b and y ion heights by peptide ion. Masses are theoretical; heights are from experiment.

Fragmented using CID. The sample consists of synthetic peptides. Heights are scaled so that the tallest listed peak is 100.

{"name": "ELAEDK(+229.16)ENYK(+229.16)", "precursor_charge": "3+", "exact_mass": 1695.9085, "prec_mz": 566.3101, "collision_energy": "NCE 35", "mzs": [270.173, 376.276, 443.214, 458.253, 522.774, 539.339, 558.241, 579.796, 627.858, 653.382, 661.327, 692.380, 727.898, 782.425, 784.440], "intensities": [5.00, 100.00, 10.00, 15.00, 35.01, 79.98, 35.01, 15.00, 30.00, 50.00, 35.01, 35.01, 25.00, 15.00, 5.00], "label": ["y2++", "y1", "b4", "b6++", "b7++", "y2", "b5", "b8++", "y6++", "y3", "b9++", "y7++", "y8++", "y4", "y9++"]}

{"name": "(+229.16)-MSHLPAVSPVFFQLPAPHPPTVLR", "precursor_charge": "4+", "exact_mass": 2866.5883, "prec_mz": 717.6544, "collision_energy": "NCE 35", "mzs": [293.190, 349.696, 361.211, 398.223, 433.741, 442.594, 448.243, 458.772, 483.276, 488.319, 491.617, 494.290, 526.792, 540.640, 542.817, 573.663, 575.318, 585.372, 599.359, 606.014, 624.852, 635.024, 668.047, 682.425, 691.726, 698.386, 724.077, 736.922, 761.772, 771.921, 795.438, 807.458, 810.456, 819.484, 835.950, 836.469, 859.991, 860.805, 866.476, 892.492, 898.500, 908.517, 916.536, 941.018, 952.033, 965.544, 987.573, 1001.567, 1037.086, 1052.576, 1084.626, 1085.612, 1093.593, 1197.710], "intensities": [3.00, 8.00, 1.00, 4.00, 18.99, 1.00, 3.00, 3.00, 12.00, 2.00, 1.00, 1.00, 11.00, 1.00, 13.00, 2.00, 2.00, 17.00, 3.00, 20.00, 9.00, 4.00, 4.00, 17.00, 5.00, 64.99, 1.00, 11.00, 7.00, 2.00, 1.00, 4.00, 20.00, 2.00, 11.00, 2.00, 9.00, 3.00, 3.00, 7.00, 2.00, 100.00, 5.00, 2.00, 54.00, 5.00, 2.00, 21.00, 7.00, 4.00, 11.00, 37.01, 1.00, 1.00], "label": ["y5++", "b4++", "b1", "b5++", "b6++", "y12+++", "b2", "y8++", "b7++", "y4", "y13+++", "y9++", "b8++", "y14+++", "y10++", "y15+++", "b9++", "y5", "y11++", "y16+++", "b10++", "y17+++", "y18+++", "y6", "y19+++", "b4", "y20+++", "y13++", "y21+++", "b12++", "b5", "y22+++", "y14++", "y7", "b13++", "y23+++", "y15++", "b22+++", "b6", "b14++", "b23+++", "y16++", "y8", "b15++", "y17++", "b7", "y9", "y18++", "y19++", "b8", "y10", "y20++", "b18++", "y11"]}

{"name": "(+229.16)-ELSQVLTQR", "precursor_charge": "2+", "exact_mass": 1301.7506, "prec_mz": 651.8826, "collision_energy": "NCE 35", "mzs": [303.178, 359.213, 404.225, 472.297, 472.780, 517.309, 559.329, 616.378, 687.387, 744.436, 786.456, 831.468, 899.540, 944.552, 1000.588, 1128.646], "intensities": [6.00, 62.01, 9.00, 37.01, 4.00, 15.00, 20.00, 17.00, 56.98, 15.00, 100.00, 70.02, 96.00, 81.01, 30.00, 30.00], "label": ["y2", "b1", "y3", "b2", "y8++", "y4", "b3", "y5", "b4", "y6", "b5", "y7", "b6", "y8", "b7", "b8"]}

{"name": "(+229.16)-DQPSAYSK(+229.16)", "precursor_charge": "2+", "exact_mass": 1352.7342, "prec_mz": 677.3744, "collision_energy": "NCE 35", "mzs": [345.197, 376.276, 392.724, 441.250, 463.308, 473.256, 505.279, 570.308, 626.371, 657.341, 697.408, 728.378, 784.440, 881.493, 891.441, 978.473, 1009.552], "intensities": [64.99, 12.00, 1.00, 2.00, 28.00, 60.99, 1.00, 8.00, 21.00, 2.00, 8.00, 16.00, 12.00, 100.00, 14.00, 11.00, 26.00], "label": ["b1", "y1", "y5++", "y6++", "y2", "b2", "y7++", "b3", "y3", "b4", "y4", "b5", "y5", "y6", "b6", "b7", "y7"]}

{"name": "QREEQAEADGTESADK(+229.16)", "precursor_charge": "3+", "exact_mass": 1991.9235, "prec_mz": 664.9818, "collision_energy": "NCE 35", "mzs": [272.130, 336.159, 371.678, 376.276, 389.711, 436.199, 440.235, 468.745, 471.717, 491.303, 526.259, 529.231, 543.252, 557.742, 561.777, 562.340, 608.265, 626.299, 649.372, 671.311, 672.787, 716.303, 725.847, 751.821, 778.414, 790.368, 809.335, 854.889, 871.390, 879.462, 932.940, 936.484, 942.428, 1051.510, 1057.454, 1114.476, 1215.524], "intensities": [1.92, 1.92, 7.69, 34.62, 3.85, 7.69, 5.77, 5.77, 9.61, 100.00, 13.46, 26.93, 17.31, 11.54, 7.69, 59.62, 28.86, 9.61, 71.14, 3.85, 17.31, 44.24, 11.54, 63.48, 32.69, 5.77, 34.62, 3.85, 19.23, 5.77, 13.46, 5.77, 9.61, 1.92, 9.61, 5.77, 3.85], "label": ["b4++", "b5++", "b6++", "y1", "y5++", "b7++", "y6++", "y7++", "b8++", "y2", "y8++", "b9++", "b4", "b10++", "y9++", "y3", "b11++", "y10++", "y4", "b5", "b12++", "b13++", "y12++", "b14++", "y5", "y13++", "b15++", "y14++", "b7", "y6", "y15++", "y7", "b8", "y8", "b9", "b10", "b11"]}

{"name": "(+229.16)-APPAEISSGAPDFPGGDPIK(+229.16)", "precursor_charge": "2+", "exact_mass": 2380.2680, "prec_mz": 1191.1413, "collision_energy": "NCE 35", "mzs": [376.276, 489.360, 566.350, 586.413, 695.393, 701.440, 758.461, 808.477, 815.482, 895.509, 912.535, 982.541, 1039.562, 1041.041, 1059.604, 1110.599, 1271.683, 1322.679, 1342.720, 1399.742, 1469.747, 1486.774, 1573.806, 1623.822, 1680.843, 1686.890, 1795.870, 1815.933, 1984.022], "intensities": [11.00, 2.00, 2.00, 100.00, 10.00, 2.00, 2.00, 7.00, 5.00, 5.00, 24.00, 4.00, 8.00, 87.01, 46.00, 35.01, 33.01, 40.99, 3.00, 6.00, 15.00, 5.00, 8.00, 1.00, 1.00, 4.00, 42.99, 1.00, 1.00], "label": ["y1", "y2", "b4", "y3", "b5", "y4", "y5", "b6", "y6", "b7", "y7", "b8", "b9", "y19++", "y8", "b10", "y10", "b12", "y11", "y12", "b13", "y13", "y14", "b15", "b16", "y15", "b17", "y16", "y18"]}

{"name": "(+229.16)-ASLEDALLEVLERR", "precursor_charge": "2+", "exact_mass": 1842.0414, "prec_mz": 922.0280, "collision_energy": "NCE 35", "mzs": [301.207, 331.220, 388.239, 501.323, 549.835, 630.366, 672.415, 728.412, 745.393, 771.928, 801.458, 816.430, 834.972, 914.542, 929.514, 1027.626, 1042.598, 1098.663, 1171.641, 1213.690, 1270.709, 1383.793, 1512.836, 1668.937], "intensities": [3.00, 5.00, 5.00, 5.00, 5.00, 16.00, 10.00, 4.00, 100.00, 3.00, 2.00, 10.00, 22.00, 1.00, 9.00, 2.00, 10.00, 56.01, 21.00, 8.00, 9.00, 5.00, 14.00, 24.00], "label": ["b1", "y2", "b2", "b3", "y9++", "b4", "y5", "y12++", "b5", "y13++", "y6", "b6", "b13++", "y7", "b7", "y8", "b8", "y9", "b9", "y10", "b10", "b11", "b12", "b13"]}

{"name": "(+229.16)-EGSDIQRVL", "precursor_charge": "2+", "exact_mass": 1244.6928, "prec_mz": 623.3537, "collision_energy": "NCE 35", "mzs": [231.170, 359.213, 372.224, 387.271, 416.234, 444.251, 503.266, 508.272, 515.330, 557.806, 618.293, 628.414, 731.377, 743.441, 830.473, 859.436, 887.495, 1015.537], "intensities": [2.00, 13.00, 1.00, 5.00, 7.00, 2.00, 9.00, 100.00, 15.00, 83.98, 87.99, 68.99, 28.00, 3.00, 3.00, 16.00, 18.01, 1.00], "label": ["y2", "b1", "y6++", "y3", "b2", "y8++", "b3", "b7++", "y4", "b8++", "b4", "y5", "b5", "y6", "y7", "b6", "y8", "b7"]}

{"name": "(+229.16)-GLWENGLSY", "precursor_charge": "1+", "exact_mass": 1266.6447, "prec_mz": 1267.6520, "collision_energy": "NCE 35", "mzs": [400.276, 586.355, 715.398, 829.441, 868.384, 886.462, 981.468, 999.546, 1086.578], "intensities": [12.00, 24.00, 47.00, 39.99, 4.00, 71.00, 3.00, 100.00, 68.99], "label": ["b2", "b3", "b4", "b5", "y7", "b6", "y8", "b7", "b8"]}

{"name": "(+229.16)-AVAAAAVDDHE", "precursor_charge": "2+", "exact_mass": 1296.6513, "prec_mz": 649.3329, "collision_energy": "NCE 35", "mzs": [285.119, 301.207, 378.662, 400.276, 414.180, 449.699, 471.313, 499.233, 515.173, 542.350, 613.387, 614.242, 684.424, 685.279, 756.316, 783.493, 827.353, 898.520, 997.458, 1013.547], "intensities": [35.01, 21.00, 2.00, 48.00, 4.00, 3.00, 24.00, 7.00, 34.01, 29.00, 42.99, 100.00, 46.00, 73.00, 11.00, 31.01, 13.00, 54.00, 4.00, 48.00], "label": ["y2", "b1", "y7++", "b2", "y8++", "y9++", "b3", "y10++", "y4", "b4", "b5", "y5", "b6", "y6", "y7", "b7", "y8", "b8", "y10", "b9"]}